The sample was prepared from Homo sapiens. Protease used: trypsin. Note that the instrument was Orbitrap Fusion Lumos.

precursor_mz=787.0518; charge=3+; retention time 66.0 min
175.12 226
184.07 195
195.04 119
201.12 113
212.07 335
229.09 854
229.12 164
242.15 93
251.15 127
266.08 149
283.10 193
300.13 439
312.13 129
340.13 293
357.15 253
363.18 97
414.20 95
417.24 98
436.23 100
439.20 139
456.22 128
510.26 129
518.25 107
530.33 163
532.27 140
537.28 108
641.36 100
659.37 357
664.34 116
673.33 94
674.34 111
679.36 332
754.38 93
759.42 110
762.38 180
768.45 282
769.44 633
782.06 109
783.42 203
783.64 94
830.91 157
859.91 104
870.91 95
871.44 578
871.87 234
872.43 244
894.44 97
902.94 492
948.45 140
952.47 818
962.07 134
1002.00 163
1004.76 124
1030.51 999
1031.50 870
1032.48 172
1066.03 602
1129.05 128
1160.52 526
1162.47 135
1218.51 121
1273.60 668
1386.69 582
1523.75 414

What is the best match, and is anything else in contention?
NNAGVVSGHHLLEC[Carbamidomethyl]PDELIER (very strong)

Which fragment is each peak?
ion	m/z
y1	175.12
b2-NH3	212.07
b2	229.09
internal HL	251.15
b3-NH3	283.10
b3	300.13
b4-NH3	340.13
b4	357.15
y3	417.24
y7²⁺	436.23
b5-NH3	439.20
b5	456.22
y4	530.33
b6-H2O	537.28
y5-H2O	641.36
y5	659.37
y12²⁺	762.38
y13²⁺	830.91
y7	871.44
y15²⁺	902.94
y16²⁺	952.47
y17²⁺	1002.00
y18²⁺	1030.51
y19²⁺	1066.03
y9	1160.52
y10	1273.60
y11	1386.69
y12	1523.75

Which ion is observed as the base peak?
The peak at m/z 1030.51 is assigned to y18²⁺, which represents the last 18 residues (GVVSGHHLLECPDELIER), charge 2+.

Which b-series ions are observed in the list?
b2, b3, b4 and b5.

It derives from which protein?
Retinol dehydrogenase 10 (RDH10, Q8IZV5), residues 144 to 164.